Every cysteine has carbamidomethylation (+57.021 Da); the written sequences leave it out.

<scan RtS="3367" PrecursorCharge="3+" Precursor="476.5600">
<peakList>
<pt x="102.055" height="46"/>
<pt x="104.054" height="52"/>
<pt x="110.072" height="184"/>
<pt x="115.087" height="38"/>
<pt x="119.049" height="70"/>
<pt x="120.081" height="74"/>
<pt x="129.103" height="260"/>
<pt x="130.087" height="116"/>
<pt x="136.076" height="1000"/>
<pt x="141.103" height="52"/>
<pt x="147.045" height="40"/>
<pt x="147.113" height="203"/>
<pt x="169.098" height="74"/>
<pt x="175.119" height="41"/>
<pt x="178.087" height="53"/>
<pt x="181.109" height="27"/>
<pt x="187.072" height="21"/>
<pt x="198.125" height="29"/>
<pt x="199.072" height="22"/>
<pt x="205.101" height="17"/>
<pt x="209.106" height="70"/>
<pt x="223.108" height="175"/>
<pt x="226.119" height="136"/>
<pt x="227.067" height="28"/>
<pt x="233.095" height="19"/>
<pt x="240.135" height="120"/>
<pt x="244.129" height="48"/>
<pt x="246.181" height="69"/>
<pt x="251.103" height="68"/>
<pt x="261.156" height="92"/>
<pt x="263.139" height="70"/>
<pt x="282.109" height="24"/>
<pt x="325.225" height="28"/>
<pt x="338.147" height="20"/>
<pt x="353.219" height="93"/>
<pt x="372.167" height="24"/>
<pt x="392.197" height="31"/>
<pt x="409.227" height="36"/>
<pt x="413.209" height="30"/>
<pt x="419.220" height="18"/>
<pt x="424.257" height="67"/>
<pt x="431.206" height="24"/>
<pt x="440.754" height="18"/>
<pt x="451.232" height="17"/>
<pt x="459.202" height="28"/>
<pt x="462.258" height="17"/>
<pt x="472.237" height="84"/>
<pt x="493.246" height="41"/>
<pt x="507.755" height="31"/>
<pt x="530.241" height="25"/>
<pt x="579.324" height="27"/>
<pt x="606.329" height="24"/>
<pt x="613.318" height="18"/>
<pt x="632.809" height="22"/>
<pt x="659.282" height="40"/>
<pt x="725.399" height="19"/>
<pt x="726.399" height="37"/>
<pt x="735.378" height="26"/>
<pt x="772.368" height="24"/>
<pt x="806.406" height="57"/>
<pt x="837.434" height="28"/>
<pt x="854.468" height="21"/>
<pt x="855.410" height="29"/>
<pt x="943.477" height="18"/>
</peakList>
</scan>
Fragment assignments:
147.11	y1 +K
261.16	y2 +N
392.20	y3 +M
493.25	y4 +T
606.33	y5 +I
735.38	y6 +E
806.41	y7 +A
943.48	y8 +H
472.24	y8++
507.76	y9++ +A
632.81	y11++ +SY
251.10	b2 +YS
129.10	y1-H2O
130.09	y1-NH3
244.13	y2-NH3
233.10	b2-H2O
338.15	b6-H2O++
223.11	a2
181.11	int AH-CO
209.11	int AH
372.17	int YAH
451.23	int HAEI
459.20	int SYAH
102.06	imm(E)
104.05	imm(M)
110.07	imm(H)
136.08	imm(Y)
Candidate peptides: {"YSYAHAEITMNK": "99%"}
Modifications: none
Formula: C63H94N16O20S
Monoisotopic mass: 1426.6551 Da
Intensity explained: 64%
Backbone bonds with an ion: 11 of 11
Protein's organism: Caenorhabditis elegans
Measured neutral mass: 1426.658 Da
Residues whose order the peaks leave open: none

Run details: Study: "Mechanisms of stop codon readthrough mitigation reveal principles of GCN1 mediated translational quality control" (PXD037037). Organisms in this study: Caenorhabditis elegans and Homo sapiens. Proteolysis: trypsin. Note that the data were acquired on Q Exactive HF with HCD fragmentation.